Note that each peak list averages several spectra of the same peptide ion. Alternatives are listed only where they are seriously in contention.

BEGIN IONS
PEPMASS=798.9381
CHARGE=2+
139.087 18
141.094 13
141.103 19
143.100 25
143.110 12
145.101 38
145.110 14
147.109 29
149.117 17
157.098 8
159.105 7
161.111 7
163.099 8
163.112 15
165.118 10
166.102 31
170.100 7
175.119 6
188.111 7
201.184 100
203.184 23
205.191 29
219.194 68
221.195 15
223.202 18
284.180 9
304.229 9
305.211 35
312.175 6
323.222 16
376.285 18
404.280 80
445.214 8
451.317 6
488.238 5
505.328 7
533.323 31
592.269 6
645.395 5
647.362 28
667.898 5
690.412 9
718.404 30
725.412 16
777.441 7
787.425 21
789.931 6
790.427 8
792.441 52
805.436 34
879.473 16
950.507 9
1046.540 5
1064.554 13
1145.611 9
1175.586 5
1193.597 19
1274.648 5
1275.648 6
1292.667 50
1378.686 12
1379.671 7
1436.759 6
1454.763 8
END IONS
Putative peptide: [iTRAQ8plex]-VENASPK[iTRAQ8plex]DE - high, 99%
Calculated monoisotopic mass: 1595.8616 Da
Backbone bonds with an ion: 7 of 8
Matched peaks:
| m/z | ion |
|---|---|
| 305.211 | intact tag |
| 376.285 | a_1 |
| 404.280 | b_1 |
| 505.328 | a_2 |
| 533.323 | b_2 |
| 645.395 | internal PK[iTRAQ8plex]D |
| 647.362 | b_3 |
| 667.898 | b_7²⁺ |
| 690.412 | a_4 |
| 718.404 | b_4 |
| 725.412 | b_8²⁺ |
| 777.441 | a_5 |
| 787.425 | b_5-H2O |
| 789.931 | precursor-H2O²⁺ |
| 790.427 | precursor-NH3²⁺ |
| 792.441 | y_4 |
| 805.436 | b_5 |
| 879.473 | y_5 |
| 950.507 | y_6 |
| 1046.540 | y_7-H2O |
| 1064.554 | y_7 |
| 1175.586 | y_8-H2O |
| 1193.597 | y_8 |

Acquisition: Biological source: Escherichia coli. Peptide fragmentation: HCD.